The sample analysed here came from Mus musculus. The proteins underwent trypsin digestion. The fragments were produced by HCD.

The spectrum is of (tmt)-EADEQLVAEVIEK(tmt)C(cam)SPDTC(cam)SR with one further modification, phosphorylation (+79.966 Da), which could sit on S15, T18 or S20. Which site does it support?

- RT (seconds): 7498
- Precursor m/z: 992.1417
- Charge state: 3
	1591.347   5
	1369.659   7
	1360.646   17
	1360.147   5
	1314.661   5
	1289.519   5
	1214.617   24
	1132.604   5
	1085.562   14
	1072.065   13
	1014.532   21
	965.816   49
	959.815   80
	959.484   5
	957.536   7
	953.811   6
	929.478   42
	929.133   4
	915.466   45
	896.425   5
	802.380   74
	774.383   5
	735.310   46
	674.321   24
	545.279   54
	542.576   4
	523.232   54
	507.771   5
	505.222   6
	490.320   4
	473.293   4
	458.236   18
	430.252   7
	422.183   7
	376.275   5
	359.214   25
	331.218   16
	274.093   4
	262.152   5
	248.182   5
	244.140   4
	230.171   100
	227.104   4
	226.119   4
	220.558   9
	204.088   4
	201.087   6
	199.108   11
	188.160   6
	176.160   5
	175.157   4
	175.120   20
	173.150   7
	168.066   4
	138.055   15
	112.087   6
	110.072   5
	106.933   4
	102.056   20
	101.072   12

The site turns out to be S15: (tmt)-EADEQLVAEVIEK(tmt)C(cam)S(ph)PDTC(cam)SR. It is S15, and not T18, that fits y4 at 523.232 and y6 at 735.310. Placement on S15 fits y3 at 422.183, y4 at 523.232 and y6 at 735.310; placement on S20 does not.

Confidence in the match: 0.99
Peak assignments:
ion	m/z
immonium Q	101.072
immonium E	102.056
immonium R-NH3	112.087
y1	175.120
int. AE	201.087
tag ion	230.171
y2-H2O	244.140
y2	262.152
a1	331.218
b1	359.214
y3	422.183
b2	430.252
y4-H2O	505.222
y4	523.232
b3	545.279
b4	674.321
y6	735.310
a5	774.383
b5	802.380
b6	915.466
prec-H3PO4+++	959.484
b7	1014.532
b8	1085.562
b9	1214.617